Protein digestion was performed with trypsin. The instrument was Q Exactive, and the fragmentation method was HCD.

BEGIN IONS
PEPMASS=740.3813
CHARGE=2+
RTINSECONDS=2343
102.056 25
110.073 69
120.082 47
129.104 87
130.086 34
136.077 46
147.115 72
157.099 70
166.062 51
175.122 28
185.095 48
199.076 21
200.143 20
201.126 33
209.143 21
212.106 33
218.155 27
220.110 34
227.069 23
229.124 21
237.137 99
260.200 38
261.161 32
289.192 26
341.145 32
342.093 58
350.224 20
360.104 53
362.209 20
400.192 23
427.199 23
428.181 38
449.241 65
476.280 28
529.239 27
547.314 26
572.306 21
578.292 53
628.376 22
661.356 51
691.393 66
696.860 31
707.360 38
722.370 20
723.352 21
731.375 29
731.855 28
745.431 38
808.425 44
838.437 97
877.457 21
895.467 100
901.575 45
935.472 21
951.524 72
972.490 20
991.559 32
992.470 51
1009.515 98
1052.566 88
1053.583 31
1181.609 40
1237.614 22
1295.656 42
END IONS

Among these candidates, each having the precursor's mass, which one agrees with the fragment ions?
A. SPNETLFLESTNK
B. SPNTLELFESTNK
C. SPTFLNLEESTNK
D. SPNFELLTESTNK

SPNETLFLESTNK, choice A. Number of matched b and y ions: 12 for A, 9 for B, 7 for C and 8 for D.

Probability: 0.99
Annotation:
102.06,immonium E
120.08,immonium F
129.10,y(1)-H2O
130.09,y(1)-NH3
147.12,y(1)
157.10,a(2)
185.10,b(2)
261.16,y(2)
362.21,y(3)
428.18,b(4)
449.24,y(4)
529.24,b(5)
578.29,y(5)
696.86,y(12)(2+)
731.38,precursor-H2O(2+)
731.86,precursor-NH3(2+)
838.44,y(7)
951.52,y(8)
1052.57,y(9)
1181.61,y(10)
1295.66,y(11)